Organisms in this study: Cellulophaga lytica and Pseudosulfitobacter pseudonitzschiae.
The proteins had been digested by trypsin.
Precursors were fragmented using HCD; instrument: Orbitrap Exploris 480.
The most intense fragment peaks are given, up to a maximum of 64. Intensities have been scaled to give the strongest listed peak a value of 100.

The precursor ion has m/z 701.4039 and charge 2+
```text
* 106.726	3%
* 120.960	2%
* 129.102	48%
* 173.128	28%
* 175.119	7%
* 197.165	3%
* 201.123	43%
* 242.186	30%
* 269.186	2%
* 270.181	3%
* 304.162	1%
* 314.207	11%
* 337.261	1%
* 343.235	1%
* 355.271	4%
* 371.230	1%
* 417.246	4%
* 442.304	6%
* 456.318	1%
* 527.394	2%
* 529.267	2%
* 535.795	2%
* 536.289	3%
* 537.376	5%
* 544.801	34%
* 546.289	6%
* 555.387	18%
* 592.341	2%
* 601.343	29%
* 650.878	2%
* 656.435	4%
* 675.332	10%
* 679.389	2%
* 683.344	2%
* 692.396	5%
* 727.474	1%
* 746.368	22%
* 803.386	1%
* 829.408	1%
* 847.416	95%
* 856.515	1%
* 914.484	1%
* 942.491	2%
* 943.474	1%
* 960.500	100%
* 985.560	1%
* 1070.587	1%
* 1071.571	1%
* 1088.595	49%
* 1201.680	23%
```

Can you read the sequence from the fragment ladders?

Precursor (2+) at m/z 701.4039: neutral mass 1400.793 Da.

y series | from C-terminus | start H2O + H+ (19.018):
y1 175.119: +156.101 = R
y2 304.162: +129.043 = E
y3 417.246: +113.084 = L/I
y4 546.289: +129.043 = E
y5 675.332: +129.043 = E
y6 746.368: +71.036 = A
y7 847.416: +101.048 = T
y8 960.500: +113.084 = L/I
y9 1088.595: +128.095 = K
y10 1201.680: +113.085 = L/I
The gap from the last y ion to the whole peptide (MH+) is 200.12, which corresponds to maybe L/I + S, or T + V; order not shown

The b series is read from the N-terminus and starts from a proton (1.007):
b2 201.123: +200.116 = maybe L/I + S, or T + V; order not shown
b3 314.207: +113.084 = L/I
b4 442.304: +128.097 = K
b5 555.387: +113.083 = L/I
b6 656.435: +101.048 = T
b7 727.474: +71.039 = A
b8 856.515: +129.041 = E
b9 985.560: +129.045 = E
Gap between the last b ion and the whole peptide (MH+, less water): 398.23 = a gap, not read here

Result: (200.116 Da)LKLTAEELER, incomplete where a mass is shown. Mass does not tell L from I, so L stands for either.

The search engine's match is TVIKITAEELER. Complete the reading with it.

200.116: TV, 200.116 by calculation
The peptide's calculated mass is 1400.787 Da.

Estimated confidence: 99%
Peak labels:
960.50  y8
847.42  y7
1088.60  y9
201.12  b2
544.80  y9^2
242.19  internal-IK
601.34  y10^2
173.13  a2
1201.68  y10
746.37  y6
555.39  b5
314.21  b3
675.33  y5
175.12  y1
546.29  y4
442.30  b4
692.40  precursor-18^2
537.38  b5-18
417.25  y3
656.44  b6
355.27  internal-IKI
536.29  y9-17^2
650.88  y11^2
527.39  a5
942.49  y8-18
592.34  y10-18^2
529.27  y4-17
535.80  y9-18^2
829.41  y7-18
985.56  b9
1071.57  y9-17
727.47  b7
304.16  y2
943.47  y8-17
1070.59  y9-18
343.24  internal-KIT
456.32  internal-IKIT
856.52  b8